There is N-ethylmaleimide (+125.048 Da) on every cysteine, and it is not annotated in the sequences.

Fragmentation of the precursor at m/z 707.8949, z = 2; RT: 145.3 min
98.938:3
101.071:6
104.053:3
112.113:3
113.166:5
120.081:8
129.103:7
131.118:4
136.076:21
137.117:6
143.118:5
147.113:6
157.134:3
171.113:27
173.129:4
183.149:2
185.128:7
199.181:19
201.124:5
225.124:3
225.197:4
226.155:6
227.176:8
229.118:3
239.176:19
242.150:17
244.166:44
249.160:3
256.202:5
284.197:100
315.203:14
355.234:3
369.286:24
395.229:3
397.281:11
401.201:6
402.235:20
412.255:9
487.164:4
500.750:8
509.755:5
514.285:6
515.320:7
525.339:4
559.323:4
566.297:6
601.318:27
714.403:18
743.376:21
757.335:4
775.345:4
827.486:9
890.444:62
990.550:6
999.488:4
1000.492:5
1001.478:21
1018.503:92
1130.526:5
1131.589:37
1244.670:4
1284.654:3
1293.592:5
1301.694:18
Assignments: {"y1": 147.11, "y2": 244.17, "y3": 315.20, "y4": 402.24, "y5": 515.32, "y6": 743.38, "y7": 890.44, "y8": 1018.50, "y8 2+": 509.76, "y9": 1131.59, "y9 2+": 566.30, "y10": 1244.67, "y11": 1301.69, "b2": 171.11, "b3": 284.20, "b4": 397.28, "b5": 525.34, "y1-H2O": 129.10, "y2-H2O": 226.16, "y8-H2O": 1000.49, "y8-NH3": 1001.48, "y8-H2O 2+": 500.75, "a2": 143.12, "a3": 256.20, "a4": 369.29, "int IS-CO": 173.13, "int LI-CO": 199.18, "int IS": 201.12, "int LI": 227.18, "int IQ": 242.15, "int LIQ": 355.23, "int GLIQ": 412.26, "Imm-Q": 101.07, "Imm-F": 120.08}
Peptide matches:
- IGLIQFCISAPK (secure)
Elemental formula: C66H107N15O17S
Mass error: +4.4 ppm
Share of listed intensity explained: 77%
Protein match: T-complex protein 1 subunit delta (CCT4, Q9VK69)
Species: Drosophila melanogaster
Neutral mass: 1413.775 Da
Order not shown by the fragments: none

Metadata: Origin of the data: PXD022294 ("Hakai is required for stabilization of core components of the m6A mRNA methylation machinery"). Material from Drosophila melanogaster was analysed. The proteins had been digested by trypsin. Peptides were fragmented with HCD and the spectra were recorded on Q Exactive Plus.